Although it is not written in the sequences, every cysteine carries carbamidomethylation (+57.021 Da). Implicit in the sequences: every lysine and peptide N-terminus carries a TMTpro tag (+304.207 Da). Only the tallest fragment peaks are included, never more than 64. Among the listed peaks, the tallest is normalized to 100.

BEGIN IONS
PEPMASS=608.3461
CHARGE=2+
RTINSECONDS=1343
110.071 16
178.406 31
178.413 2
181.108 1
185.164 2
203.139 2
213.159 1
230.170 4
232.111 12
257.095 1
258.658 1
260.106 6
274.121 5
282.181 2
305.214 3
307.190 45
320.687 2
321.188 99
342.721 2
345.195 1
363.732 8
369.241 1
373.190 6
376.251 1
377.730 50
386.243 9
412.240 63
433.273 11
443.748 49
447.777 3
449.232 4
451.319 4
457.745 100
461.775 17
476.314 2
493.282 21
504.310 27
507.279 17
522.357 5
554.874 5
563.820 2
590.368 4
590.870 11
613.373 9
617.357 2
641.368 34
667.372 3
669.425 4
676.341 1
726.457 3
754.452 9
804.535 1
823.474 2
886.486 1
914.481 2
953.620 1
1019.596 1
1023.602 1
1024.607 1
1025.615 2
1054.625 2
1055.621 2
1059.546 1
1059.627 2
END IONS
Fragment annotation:
- 457.75: b5(2+)
- 377.73: b4(2+)
- 641.37: b3
- 504.31: b2
- 507.28: b6(2+)
- 110.07: H immonium
- 433.27: b1
- 754.45: b4
- 613.37: a3
- 373.19: int. LCV
- 449.23: b5-17(2+)
- 305.21: whole tag
- 726.46: a4
- 203.14: y2
- 563.82: b7(2+)
- 476.31: a2
- 914.48: b5
- 886.49: a5
Peptide matches: {"QAHLCVLA": "confident"}
Elemental formula: C47[13C]7H91N13[15N]2O14S
Specificity: one end was not made by the enzyme
Residues the ladder does not order: none

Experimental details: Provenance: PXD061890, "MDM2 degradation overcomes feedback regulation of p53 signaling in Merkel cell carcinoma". The sample is from Homo sapiens. The proteins underwent trypsin digestion. The mass spectrometer used was Orbitrap Fusion Lumos, with HCD as the fragmentation method.